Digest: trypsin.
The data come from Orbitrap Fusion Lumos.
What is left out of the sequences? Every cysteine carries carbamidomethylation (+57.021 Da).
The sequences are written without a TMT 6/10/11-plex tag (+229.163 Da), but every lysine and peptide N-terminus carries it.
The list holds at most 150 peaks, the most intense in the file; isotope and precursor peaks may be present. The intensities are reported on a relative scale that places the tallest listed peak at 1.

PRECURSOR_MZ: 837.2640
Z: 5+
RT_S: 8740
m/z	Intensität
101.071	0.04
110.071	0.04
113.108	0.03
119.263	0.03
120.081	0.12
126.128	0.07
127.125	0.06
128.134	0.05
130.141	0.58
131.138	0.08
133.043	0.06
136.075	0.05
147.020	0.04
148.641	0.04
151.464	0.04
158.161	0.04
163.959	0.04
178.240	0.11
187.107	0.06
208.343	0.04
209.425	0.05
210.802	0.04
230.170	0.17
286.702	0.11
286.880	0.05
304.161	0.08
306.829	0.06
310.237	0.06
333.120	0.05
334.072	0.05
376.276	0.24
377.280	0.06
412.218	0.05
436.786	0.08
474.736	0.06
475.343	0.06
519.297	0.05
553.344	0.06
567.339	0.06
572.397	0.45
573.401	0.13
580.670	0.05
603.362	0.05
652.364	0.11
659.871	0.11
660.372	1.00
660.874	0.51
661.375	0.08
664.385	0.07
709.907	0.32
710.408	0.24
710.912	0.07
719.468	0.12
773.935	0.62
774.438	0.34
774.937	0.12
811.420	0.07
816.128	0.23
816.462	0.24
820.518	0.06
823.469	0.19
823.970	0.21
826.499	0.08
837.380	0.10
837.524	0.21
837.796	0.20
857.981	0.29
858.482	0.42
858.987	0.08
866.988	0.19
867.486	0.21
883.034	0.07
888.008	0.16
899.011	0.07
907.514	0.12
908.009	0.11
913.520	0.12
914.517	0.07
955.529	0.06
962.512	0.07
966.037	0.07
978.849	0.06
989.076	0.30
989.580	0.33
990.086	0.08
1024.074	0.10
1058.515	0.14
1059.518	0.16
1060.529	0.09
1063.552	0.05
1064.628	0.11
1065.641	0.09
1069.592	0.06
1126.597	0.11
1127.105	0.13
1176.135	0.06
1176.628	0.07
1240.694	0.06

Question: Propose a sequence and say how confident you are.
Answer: GLKDNFADVQVSVVDCPDLTKEPFTFPVK, probability 99%

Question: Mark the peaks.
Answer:
m/z 376.276: y1
m/z 475.343: y2
m/z 572.397: y3
m/z 286.702: y3²⁺
m/z 719.468: y4
m/z 820.518: y5
m/z 1064.628: y7
m/z 826.499: y10²⁺
m/z 883.034: y11²⁺
m/z 989.076: y13²⁺
m/z 1126.597: y15²⁺
m/z 1176.135: y16²⁺
m/z 436.786: b4²⁺
m/z 567.339: b6²⁺
m/z 660.372: b8²⁺
m/z 709.907: b9²⁺
m/z 773.935: b10²⁺
m/z 823.469: b11²⁺
m/z 866.988: b12²⁺
m/z 857.981: b12-H2O²⁺
m/z 858.482: b12-NH3²⁺
m/z 907.514: b13-H2O²⁺
m/z 187.107: int VS
m/z 913.520: int PDLTKE
m/z 101.071: Imm-Q
m/z 120.081: Imm-F
m/z 133.043: Imm-C(cam)
m/z 230.170: tag ion
m/z 126.128: reporter
m/z 127.125: reporter
m/z 128.134: reporter
m/z 130.141: reporter
m/z 131.138: reporter
m/z 377.280: y1 isotope
m/z 573.401: y3 isotope
m/z 660.874: b8²⁺ isotope
m/z 661.375: b8²⁺ 2nd isotope
m/z 710.408: b9²⁺ isotope
m/z 710.912: b9²⁺ 2nd isotope
m/z 774.438: b10²⁺ isotope
m/z 774.937: b10²⁺ 2nd isotope
m/z 823.970: b11²⁺ isotope
m/z 858.987: b12-NH3²⁺ isotope
m/z 867.486: b12²⁺ isotope
m/z 908.009: b13-H2O²⁺ isotope
m/z 914.517: int PDLTKE isotope
m/z 989.580: y13²⁺ isotope
m/z 990.086: y13²⁺ 2nd isotope
m/z 1127.105: y15²⁺ isotope
m/z 1176.628: y16²⁺ isotope

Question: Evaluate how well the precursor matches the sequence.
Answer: Referenced to the computed m/z of 837.2652, the error is -1.4 ppm.

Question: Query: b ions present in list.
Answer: b4, b6, b8, b9, b10, b11 and b12.